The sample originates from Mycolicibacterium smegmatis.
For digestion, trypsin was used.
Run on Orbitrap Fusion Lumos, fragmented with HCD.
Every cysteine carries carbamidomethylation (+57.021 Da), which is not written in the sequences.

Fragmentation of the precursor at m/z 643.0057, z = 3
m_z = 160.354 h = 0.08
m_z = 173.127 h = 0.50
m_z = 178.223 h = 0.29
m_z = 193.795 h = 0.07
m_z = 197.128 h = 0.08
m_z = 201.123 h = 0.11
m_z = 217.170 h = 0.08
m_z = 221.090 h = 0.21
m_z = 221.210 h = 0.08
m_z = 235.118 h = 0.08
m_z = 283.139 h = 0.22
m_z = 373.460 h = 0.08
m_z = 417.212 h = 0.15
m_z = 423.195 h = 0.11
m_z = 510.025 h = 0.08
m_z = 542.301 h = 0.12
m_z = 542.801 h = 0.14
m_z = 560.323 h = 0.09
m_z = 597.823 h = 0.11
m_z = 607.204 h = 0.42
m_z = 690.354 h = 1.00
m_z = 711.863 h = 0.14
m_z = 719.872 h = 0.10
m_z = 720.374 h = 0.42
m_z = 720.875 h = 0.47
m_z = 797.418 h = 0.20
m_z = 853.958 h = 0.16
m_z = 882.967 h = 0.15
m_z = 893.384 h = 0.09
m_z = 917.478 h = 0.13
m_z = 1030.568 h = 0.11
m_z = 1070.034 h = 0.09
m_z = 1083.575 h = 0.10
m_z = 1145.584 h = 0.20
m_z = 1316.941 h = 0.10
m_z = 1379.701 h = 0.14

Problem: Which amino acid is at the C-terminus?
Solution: The residue is arginine (R).

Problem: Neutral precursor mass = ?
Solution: The neutral mass is 1925.995 Da, from (m/z − 1.00728) × 3.

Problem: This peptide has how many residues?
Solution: 16 amino acid residues.

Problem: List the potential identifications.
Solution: YGLTIPHDLVEEAWKR [confident, 99%]

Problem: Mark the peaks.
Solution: {"560.32": "y4", "917.48": "y7", "1030.57": "y8", "1145.58": "y9", "1379.70": "y11", "690.35": "y11²⁺", "797.42": "y13²⁺", "853.96": "y14²⁺", "221.09": "b2", "417.21": "b4-H2O"}

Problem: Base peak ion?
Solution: The identity of the m/z 690.354 peak is y11²⁺: the last 11 residues (PHDLVEEAWKR), charge 2+.

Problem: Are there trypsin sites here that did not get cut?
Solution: missed=1; after K15.

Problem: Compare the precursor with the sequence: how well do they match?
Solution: Calculated m/z 643.0073 implies an error of -2.4 ppm.